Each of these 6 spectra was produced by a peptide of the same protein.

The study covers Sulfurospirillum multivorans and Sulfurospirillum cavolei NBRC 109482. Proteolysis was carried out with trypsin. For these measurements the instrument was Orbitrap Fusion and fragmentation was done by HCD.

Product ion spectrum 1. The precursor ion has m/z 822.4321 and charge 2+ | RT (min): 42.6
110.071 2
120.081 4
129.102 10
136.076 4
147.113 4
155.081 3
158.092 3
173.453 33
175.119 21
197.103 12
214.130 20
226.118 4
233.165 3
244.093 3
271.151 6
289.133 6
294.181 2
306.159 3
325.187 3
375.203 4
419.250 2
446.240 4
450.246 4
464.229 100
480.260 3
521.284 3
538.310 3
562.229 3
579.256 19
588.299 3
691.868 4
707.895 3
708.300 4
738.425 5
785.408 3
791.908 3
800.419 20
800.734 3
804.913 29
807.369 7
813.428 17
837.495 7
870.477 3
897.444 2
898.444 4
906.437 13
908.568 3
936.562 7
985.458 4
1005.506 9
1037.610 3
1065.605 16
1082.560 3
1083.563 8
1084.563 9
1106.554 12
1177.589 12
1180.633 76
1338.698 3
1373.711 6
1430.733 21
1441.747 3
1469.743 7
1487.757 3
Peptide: GRGPVATVVVEDGTMR
Estimated probability: 99%
Fragment assignments: 464.229 = y4+, 1180.633 = b12+, 1430.733 = y14+, 175.119 = y1+, 214.130 = b2+, 579.256 = y5+, 813.428 = precursor-H2O++, 1065.605 = b11+, 906.437 = y8+, 197.103 = b2-NH3+, 1106.554 = y10+, 1177.589 = y11+, 1005.506 = y9+, 837.495 = b9+, 807.369 = y7+, 936.562 = b10+, 1469.743 = b15+, 289.133 = y2-NH3+, 271.151 = b3+, 1373.711 = y13+, 738.425 = b8+, 450.246 = b5-NH3+, 708.300 = y6+, 1441.747 = a15+, 1338.698 = b14+, 158.092 = y1-NH3+, 562.229 = y5-NH3+, 325.187 = internal GPVA, 521.284 = b6-NH3+, 306.159 = y2+, 908.568 = a10+, 155.081 = internal GP, 1037.610 = a11+, 538.310 = b6+, 785.408 = y15-NH3++, 419.250 = b9++

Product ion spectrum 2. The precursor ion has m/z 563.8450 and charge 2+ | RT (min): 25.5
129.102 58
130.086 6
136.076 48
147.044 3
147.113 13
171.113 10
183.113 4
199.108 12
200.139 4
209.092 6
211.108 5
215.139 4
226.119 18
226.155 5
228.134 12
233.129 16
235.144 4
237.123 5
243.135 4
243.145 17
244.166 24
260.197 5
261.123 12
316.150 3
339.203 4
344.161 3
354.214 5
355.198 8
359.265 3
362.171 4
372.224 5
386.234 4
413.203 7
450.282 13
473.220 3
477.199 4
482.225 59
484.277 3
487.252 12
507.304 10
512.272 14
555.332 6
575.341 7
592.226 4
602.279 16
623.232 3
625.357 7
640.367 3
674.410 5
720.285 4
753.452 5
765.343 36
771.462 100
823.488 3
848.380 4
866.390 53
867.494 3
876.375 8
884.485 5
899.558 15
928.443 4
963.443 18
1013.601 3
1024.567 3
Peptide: INKPVSEVIK
Estimated probability: 99%
Fragment assignments: 771.462 = y7+, 129.102 = y1-H2O+, 899.558 = y8+, 512.272 = internal PVSEV, 147.113 = y1+, 450.282 = y8++, 228.134 = b2+, 507.304 = y9++, 413.203 = internal PVSE, 625.357 = internal PVSEVI, 575.341 = y5+, 130.086 = y1-NH3+, 555.332 = precursor-NH3++, 211.108 = b2-NH3+, 753.452 = y7-H2O+, 260.197 = y2+, 674.410 = y6+, 339.203 = b3-NH3+, 200.139 = a2+, 386.234 = y7++, 1013.601 = y9+, 359.265 = y3+, 316.150 = internal VSE, 867.494 = b8+
Looks chimeric with: YPTYDDQPK (2+), giving 244.166 = y2+, 261.123 = b2+, 362.171 = b3+, 372.224 = y3+, 487.252 = y4+, 602.279 = y5+, 765.343 = y6+, 866.390 = y7+, 963.443 = y8+

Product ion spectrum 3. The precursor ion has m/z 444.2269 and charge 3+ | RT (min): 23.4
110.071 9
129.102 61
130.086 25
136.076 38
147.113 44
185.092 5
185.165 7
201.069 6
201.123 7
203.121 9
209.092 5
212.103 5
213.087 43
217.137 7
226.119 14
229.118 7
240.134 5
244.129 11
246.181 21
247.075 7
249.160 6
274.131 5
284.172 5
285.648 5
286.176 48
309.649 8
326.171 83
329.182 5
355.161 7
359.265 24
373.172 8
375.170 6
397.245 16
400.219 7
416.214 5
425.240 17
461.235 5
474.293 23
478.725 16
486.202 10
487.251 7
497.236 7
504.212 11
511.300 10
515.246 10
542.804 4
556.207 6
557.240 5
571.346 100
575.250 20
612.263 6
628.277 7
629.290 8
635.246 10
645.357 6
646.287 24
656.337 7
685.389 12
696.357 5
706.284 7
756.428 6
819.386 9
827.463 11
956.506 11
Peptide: MDKEAANPDLVK
Estimated probability: 99%
Fragment assignments: 571.346 = y5+, 326.171 = internal PDL, 129.102 = y1-H2O+, 286.176 = y5++, 147.113 = y1+, 213.087 = internal PD, 130.086 = y1-NH3+, 646.287 = b6+, 359.265 = y3+, 474.293 = y4+, 246.181 = y2+, 575.250 = b5+, 425.240 = internal PDLV, 685.389 = y6+, 827.463 = y8+, 244.129 = internal DK, 504.212 = b4+, 956.506 = y9+, 486.202 = b4-H2O+, 373.172 = internal DKE, 355.161 = internal DKE-H2O, 201.123 = internal DL-CO, 400.219 = internal KEAA, 247.075 = b2+, 229.118 = internal DL, 628.277 = b6-H2O+, 756.428 = y7+, 375.170 = b3+, 329.182 = internal KEA, 185.092 = internal PD-CO, 557.240 = b5-H2O+, 212.103 = internal NP, 542.804 = y10++

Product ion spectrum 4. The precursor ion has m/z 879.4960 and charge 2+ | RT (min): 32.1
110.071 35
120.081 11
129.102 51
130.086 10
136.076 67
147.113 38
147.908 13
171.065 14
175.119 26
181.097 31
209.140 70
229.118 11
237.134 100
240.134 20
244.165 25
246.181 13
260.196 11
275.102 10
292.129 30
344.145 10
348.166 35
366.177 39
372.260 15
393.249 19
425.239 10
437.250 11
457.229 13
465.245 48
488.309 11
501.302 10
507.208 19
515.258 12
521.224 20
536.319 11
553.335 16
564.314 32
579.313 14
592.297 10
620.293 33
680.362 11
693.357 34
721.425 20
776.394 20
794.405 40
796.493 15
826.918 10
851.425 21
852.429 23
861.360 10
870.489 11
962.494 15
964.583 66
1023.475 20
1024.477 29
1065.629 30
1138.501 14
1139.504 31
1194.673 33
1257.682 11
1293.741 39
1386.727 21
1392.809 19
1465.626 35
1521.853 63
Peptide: HVEVVETPAPVVEKPK
Estimated probability: 99%
Fragment assignments: 237.134 = b2+, 209.140 = a2+, 964.583 = y9+, 1521.853 = y14+, 129.102 = y1-H2O+, 465.245 = b4+, 794.405 = b7+, 1293.741 = y12+, 366.177 = b3+, 147.113 = y1+, 348.166 = b3-H2O+, 110.071 = imm H, 693.357 = b6+, 1194.673 = y11+, 564.314 = b5+, 1065.629 = y10+, 244.165 = y2+, 1386.727 = b13+, 776.394 = b7-H2O+, 1392.809 = y13+, 553.335 = internal PVVEK, 796.493 = y7+, 962.494 = b9+, 372.260 = y3+, 457.229 = internal EVVE, 1257.682 = b12+, 229.118 = internal VE, 870.489 = precursor-H2O++, 536.319 = a5+, 437.250 = a4+, 425.239 = internal PVVE, 501.302 = y4+, 130.086 = y1-NH3+

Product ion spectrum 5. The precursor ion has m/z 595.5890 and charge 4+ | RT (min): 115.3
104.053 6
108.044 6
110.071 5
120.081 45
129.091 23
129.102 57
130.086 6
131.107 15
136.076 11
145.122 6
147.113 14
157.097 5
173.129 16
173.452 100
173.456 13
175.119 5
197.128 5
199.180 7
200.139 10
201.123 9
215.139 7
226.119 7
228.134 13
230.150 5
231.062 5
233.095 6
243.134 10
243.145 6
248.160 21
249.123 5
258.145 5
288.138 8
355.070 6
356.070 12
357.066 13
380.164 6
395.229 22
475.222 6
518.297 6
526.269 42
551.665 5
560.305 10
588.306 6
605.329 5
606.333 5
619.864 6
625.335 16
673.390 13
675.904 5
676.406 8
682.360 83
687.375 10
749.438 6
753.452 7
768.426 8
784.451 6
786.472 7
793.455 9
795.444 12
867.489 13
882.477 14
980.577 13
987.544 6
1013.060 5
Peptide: INKPVSEVIKELFSLGVMFTK
Estimated probability: 99%
Fragment assignments: 682.360 = y6+, 129.102 = y1-H2O+, 120.081 = imm F, 526.269 = y4+, 395.229 = y3+, 248.160 = y2+, 625.335 = y5+, 173.129 = internal SL-CO, 147.113 = y1+, 882.477 = y8+, 867.489 = b8+, 980.577 = b9+, 228.134 = b2+, 795.444 = y7+, 200.139 = a2+, 243.134 = internal EL, 201.123 = internal SL, 676.406 = b12++ isotope, 768.426 = b7+, 288.138 = internal GVM, 215.139 = internal EL-CO, 130.086 = y1-NH3+, 104.053 = imm M, 518.297 = internal KELF, 749.438 = b13++, 243.145 = internal NK, 380.164 = internal MFT, 230.150 = y2-H2O+, 157.097 = internal GV, 249.123 = internal FT, 675.904 = b12++, 258.145 = internal KE, 197.128 = internal PV

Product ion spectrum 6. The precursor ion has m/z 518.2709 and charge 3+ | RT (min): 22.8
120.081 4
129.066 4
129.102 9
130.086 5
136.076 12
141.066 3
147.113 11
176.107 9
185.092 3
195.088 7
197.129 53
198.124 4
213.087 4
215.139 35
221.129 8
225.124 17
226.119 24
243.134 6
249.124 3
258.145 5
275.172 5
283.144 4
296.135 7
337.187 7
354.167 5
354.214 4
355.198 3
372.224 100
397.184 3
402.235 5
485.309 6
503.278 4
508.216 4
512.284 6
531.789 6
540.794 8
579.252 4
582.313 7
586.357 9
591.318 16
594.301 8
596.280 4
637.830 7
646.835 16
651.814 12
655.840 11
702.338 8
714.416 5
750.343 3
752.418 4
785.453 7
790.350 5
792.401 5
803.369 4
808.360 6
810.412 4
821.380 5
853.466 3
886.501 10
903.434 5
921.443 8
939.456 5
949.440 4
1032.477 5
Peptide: ELETGHTAQTIPQK
Estimated probability: 99%
Fragment assignments: 372.224 = y3+, 215.139 = a2+, 226.119 = internal PQ, 225.124 = b2-H2O+, 646.835 = y12-H2O++, 591.318 = y11++, 147.113 = y1+, 655.840 = y12++, 886.501 = y8+, 586.357 = y5+, 129.102 = y1-H2O+, 540.794 = y10++, 195.088 = internal GH, 785.453 = y7+, 582.313 = y11-H2O++, 296.135 = internal TGH, 512.284 = y9++, 485.309 = y4+, 531.789 = y10-H2O++, 243.134 = b2+, 275.172 = y2+, 821.380 = b8-H2O+, 354.167 = b3-H2O+, 258.145 = y2-NH3+, 130.086 = y1-NH3+, 714.416 = y6+, 354.214 = y3-H2O+, 503.278 = y9-H2O++, 949.440 = b9-H2O+, 198.124 = internal PQ-CO, 397.184 = internal TGHT, 355.198 = y3-NH3+, 750.343 = b7-H2O+

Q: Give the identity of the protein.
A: Translation initiation factor IF-2 (infB, A0AA86AJJ8, Sulfurospirillum multivorans).

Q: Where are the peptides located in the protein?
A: HVEVVETPAPVVEKPK (72-87), ELETGHTAQTIPQK (103-116), INKPVSEVIK (316-325), INKPVSEVIKELFSLGVMFTK (316-336), MDKEAANPDLVK (495-506), GRGPVATVVVEDGTMR (572-587).

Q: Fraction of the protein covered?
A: 9% coverage, from 79 of 885 residues.